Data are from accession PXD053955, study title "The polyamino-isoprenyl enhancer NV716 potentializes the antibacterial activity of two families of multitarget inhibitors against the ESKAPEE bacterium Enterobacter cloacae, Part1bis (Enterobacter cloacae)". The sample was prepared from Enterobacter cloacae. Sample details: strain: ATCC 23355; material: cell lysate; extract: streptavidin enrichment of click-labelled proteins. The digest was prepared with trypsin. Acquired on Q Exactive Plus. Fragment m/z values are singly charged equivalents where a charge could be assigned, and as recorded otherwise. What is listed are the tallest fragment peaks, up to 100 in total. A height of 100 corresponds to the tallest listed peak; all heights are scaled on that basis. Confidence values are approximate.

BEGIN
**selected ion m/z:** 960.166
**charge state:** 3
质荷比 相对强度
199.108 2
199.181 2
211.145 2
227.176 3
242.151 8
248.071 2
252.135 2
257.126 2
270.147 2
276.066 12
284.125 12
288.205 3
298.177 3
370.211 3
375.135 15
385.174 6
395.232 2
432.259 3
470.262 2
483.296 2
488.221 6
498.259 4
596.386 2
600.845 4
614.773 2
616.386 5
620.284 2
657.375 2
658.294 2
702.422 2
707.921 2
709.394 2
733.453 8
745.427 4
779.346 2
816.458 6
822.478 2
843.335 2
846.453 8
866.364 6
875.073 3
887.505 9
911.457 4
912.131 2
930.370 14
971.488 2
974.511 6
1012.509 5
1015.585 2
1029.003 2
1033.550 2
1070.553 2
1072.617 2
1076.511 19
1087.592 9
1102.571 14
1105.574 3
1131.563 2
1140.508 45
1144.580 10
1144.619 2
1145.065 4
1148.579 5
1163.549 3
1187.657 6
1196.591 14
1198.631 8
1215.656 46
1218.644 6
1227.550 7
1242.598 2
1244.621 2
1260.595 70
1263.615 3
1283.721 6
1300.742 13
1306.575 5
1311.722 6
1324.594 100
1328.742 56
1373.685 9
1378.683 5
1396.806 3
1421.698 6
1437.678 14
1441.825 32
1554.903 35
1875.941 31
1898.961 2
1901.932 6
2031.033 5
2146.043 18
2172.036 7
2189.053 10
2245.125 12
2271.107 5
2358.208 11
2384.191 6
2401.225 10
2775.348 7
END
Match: LQQLIHPGQEALILPSPISSEM(ox)SAM(ox)R 99%
Modifications: oxidation on M22 and oxidation on M25
Monoisotopic mass: 2877.4729 Da
Matched intensity: 57%
Peaks accounted for: 843.335 -> y7 | 930.370 -> y8 | 1140.508 -> y10 | 1227.550 -> y11 | 1324.594 -> y12 | 1437.678 -> y13 | 242.151 -> b2 | 370.211 -> b3 | 483.296 -> b4 | 596.386 -> b5 | 1144.619 -> b10 | 1215.656 -> b11 | 1328.742 -> b12 | 1441.825 -> b13 | 1554.903 -> b14 | 1076.511 -> y10-CH4SO | 1163.549 -> y11-CH4SO | 1260.595 -> y12-CH4SO | 1306.575 -> y12-H2O | 1373.685 -> y13-CH4SO | 1198.631 -> b11-NH3 | 1311.722 -> b12-NH3 | 1187.657 -> a11 | 1300.742 -> a12 | 199.181 -> internal LI-CO | 211.145 -> internal LP | 227.176 -> internal LI | 257.126 -> internal QQ | 298.177 -> internal LPS | 395.232 -> internal LPSP